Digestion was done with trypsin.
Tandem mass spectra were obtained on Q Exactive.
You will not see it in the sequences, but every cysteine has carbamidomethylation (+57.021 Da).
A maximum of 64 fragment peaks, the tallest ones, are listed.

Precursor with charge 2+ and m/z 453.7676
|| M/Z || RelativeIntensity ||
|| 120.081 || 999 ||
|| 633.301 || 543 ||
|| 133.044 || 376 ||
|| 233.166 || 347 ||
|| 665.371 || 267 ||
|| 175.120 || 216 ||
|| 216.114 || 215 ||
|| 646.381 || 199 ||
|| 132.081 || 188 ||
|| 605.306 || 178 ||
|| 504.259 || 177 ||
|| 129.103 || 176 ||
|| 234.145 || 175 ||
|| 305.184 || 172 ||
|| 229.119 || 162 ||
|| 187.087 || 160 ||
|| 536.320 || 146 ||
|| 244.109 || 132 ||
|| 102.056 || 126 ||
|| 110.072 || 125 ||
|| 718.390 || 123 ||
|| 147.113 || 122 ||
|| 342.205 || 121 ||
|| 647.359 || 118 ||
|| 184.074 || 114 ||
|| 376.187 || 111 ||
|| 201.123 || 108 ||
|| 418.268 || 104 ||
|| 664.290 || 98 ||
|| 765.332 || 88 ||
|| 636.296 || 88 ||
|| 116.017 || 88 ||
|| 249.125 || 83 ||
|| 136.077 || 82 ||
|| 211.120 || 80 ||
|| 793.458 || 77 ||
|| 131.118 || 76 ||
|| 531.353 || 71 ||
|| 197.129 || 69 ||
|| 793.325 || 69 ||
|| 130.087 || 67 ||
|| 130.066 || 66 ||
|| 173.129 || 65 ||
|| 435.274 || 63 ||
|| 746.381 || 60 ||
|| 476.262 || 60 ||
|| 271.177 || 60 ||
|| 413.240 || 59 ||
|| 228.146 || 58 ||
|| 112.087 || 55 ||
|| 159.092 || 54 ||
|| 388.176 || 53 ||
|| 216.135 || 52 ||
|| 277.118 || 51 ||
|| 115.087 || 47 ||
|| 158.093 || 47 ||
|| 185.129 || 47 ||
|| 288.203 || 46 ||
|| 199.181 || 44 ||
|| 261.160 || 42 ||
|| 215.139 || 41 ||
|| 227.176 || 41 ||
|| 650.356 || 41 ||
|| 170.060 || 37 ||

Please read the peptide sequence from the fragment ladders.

Precursor m/z 453.7676, charge 2+, neutral mass 905.521 Da.

We read the y series from the C-terminus, starting from water plus a proton (19.018):
y1 147.113: +128.095 = K
y2 234.145: +87.032 = S
y3 305.184: +71.039 = A
y4 418.268: +113.084 = L/I
y5 531.353: +113.085 = L/I
y6 646.381: +115.028 = D
y7 793.458: +147.077 = F
Gap from the last y ion to MH+: 113.07 = L/I

The b series is read from the N-terminus and starts from a proton (1.007):
b2 261.160: +260.153 = a gap consistent with F + L/I
b3 376.187: +115.027 = D

Sequence matched: LFDILASK (theoretical mass 905.522 Da). The steps do not tell L from I, so the letters chosen there are not shown by the ladders.

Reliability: secure, 99%
Assigned peaks: 120.081 = immonium F | 129.103 = y1-18 | 130.087 = y1-17 | 147.113 = y1 | 201.123 = y4-17^2 | 216.135 = y2-18 | 233.166 = a2 | 234.145 = y2 | 261.160 = b2 | 305.184 = y3 | 342.205 = int. DIL | 376.187 = b3 | 413.240 = int. DILA | 418.268 = y4 | 531.353 = y5 | 646.381 = y6 | 793.458 = y7